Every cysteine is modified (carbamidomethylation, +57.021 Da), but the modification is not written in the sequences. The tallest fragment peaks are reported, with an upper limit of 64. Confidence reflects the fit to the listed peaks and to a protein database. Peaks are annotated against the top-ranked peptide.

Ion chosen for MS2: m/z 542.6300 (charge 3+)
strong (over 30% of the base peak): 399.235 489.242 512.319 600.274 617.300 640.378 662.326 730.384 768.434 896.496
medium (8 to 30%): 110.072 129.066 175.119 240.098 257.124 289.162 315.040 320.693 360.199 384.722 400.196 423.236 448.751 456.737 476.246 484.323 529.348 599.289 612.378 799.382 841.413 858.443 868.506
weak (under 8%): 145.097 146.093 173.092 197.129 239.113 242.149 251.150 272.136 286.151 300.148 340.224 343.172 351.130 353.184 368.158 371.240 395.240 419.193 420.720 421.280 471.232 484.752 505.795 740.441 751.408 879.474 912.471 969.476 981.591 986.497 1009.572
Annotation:
y1 +R 175.119
y2 +N 289.162
y3 +A 360.199
y4 +E 489.242
y5 +Q 617.300
y6 +L 730.384
y7 +Q 858.443
y8 +Q 986.497
b2 +RE 286.151
b3 +L 399.235
b4 +L 512.319
b5 +Q 640.378
b5(2+) 320.693
b6 +Q 768.434
b6(2+) 384.722
b7 +Q 896.496
b7(2+) 448.751
b8 +L 1009.572
y2-NH3 272.136
y3-NH3 343.172
y4-H2O 471.232
y5-H2O 599.289
y5-NH3 600.274
y5-H2O(2+) 300.148
y7-NH3 841.413
y7-H2O(2+) 420.720
y8-NH3 969.476
y8-H2O(2+) 484.752
b6-NH3 751.408
b7-NH3 879.474
a3 371.240
a4 484.323
a5 612.378
a6 740.441
a7 868.506
internal LQ 242.149
internal QQ 257.124
Proposed sequence: RELLQQQLQEANR (confidence 99%)
Precursor error: +2.2 ppm | Share of listed intensity explained: 75% | Cleavages seen: 11 of 12 | From protein: GA-binding protein subunit beta-2 (GABPB2, Q8TAK5) | Residues whose order the peaks leave open: R1-E2

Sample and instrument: Biological source: Homo sapiens. The peptide ions were fragmented by HCD.